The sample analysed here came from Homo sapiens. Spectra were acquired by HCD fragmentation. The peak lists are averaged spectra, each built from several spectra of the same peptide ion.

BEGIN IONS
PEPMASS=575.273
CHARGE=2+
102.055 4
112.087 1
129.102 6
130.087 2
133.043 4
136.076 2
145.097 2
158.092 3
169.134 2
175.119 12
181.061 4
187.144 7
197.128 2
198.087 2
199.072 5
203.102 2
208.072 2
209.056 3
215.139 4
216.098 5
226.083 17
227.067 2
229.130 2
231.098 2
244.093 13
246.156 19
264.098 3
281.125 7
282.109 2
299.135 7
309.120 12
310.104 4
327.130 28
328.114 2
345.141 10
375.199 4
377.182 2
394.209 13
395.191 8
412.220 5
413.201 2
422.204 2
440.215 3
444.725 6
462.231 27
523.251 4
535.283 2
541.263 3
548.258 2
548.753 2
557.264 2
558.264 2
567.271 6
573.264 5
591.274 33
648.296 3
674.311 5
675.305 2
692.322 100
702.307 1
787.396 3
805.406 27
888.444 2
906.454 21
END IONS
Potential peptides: {"ENTLTESEAR": 0.99}
Modified residues: none; Elemental formula: C45H76N14O21; Calculated mass: 1148.5309 Da; Residues whose order the peaks leave open: E1-N2
Marked peaks: 175.119 is y1; 246.156 is y2; 375.199 is y3; 462.231 is y4; 591.274 is y5; 692.322 is y6; 805.406 is y7; 906.454 is y8; 244.093 is b2; 345.141 is b3; 158.092 is y1-NH3; 229.130 is y2-NH3; 573.264 is y5-H2O; 674.311 is y6-H2O; 787.396 is y7-H2O; 888.444 is y8-H2O; 444.725 is y8-H2O(2+); 226.083 is b2-H2O; 227.067 is b2-NH3; 327.130 is b3-H2O; 328.114 is b3-NH3; 440.215 is b4-H2O; 541.263 is b5-H2O; 102.055 is a1; 216.098 is a2; 187.144 is internal TL-CO; 197.128 is internal TL-H2O; 203.102 is internal TE-CO; 215.139 is internal TL; 231.098 is internal TE; 112.087 is immonium R-NH3; 675.305 is y6-H2O 13C